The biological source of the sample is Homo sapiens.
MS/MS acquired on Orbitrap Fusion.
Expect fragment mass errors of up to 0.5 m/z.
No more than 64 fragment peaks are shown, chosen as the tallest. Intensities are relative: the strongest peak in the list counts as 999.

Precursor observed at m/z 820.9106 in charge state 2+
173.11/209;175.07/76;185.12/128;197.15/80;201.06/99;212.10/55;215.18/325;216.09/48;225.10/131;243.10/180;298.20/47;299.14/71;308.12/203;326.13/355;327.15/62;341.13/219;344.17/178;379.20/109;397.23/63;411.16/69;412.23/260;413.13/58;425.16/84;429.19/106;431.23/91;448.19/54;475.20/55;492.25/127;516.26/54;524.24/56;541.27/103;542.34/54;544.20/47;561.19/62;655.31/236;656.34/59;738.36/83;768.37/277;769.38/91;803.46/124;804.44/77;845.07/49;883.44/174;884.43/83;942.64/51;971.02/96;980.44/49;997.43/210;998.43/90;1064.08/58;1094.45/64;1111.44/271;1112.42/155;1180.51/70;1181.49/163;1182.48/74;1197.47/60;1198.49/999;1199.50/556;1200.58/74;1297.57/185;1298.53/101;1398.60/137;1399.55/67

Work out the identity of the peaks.
185.12  y1
341.13  y3
412.23  y4
541.27  y5
655.31  y6
768.37  y7
883.44  y8
997.43  y9
1111.44  y10
1198.49  y11
1297.57  y12
1398.60  y13
243.10  b2
344.17  b3
524.24  y5-NH3
980.44  y9-NH3
1094.45  y10-NH3
1180.51  y11-H2O
1181.49  y11-NH3
225.10  b2-H2O
326.13  b3-H2O
425.16  b4-H2O
215.18  a2
413.13  y4 13C
656.34  y6 13C
769.38  y7 13C
884.43  y8 13C
998.43  y9 13C
1112.42  y10 13C
1182.48  y11-NH3 13C
1199.50  y11 13C
1298.53  y12 13C
1399.55  y13 13C

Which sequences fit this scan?
ELTVSNNDINEAGVR[Label:13C(6)15N(4)] (near certain)

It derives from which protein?
Ribonuclease inhibitor (RNH1, P13489), residues 174 to 188.

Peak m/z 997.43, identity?
That's y9 at m/z 997.43, in other words the last 9 residues (NDINEAGVR), charge 1+.

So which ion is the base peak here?
m/z 1198.49 is labelled y11, which refers to the last 11 residues (SNNDINEAGVR), charge 1+.

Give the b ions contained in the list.
b2 and b3.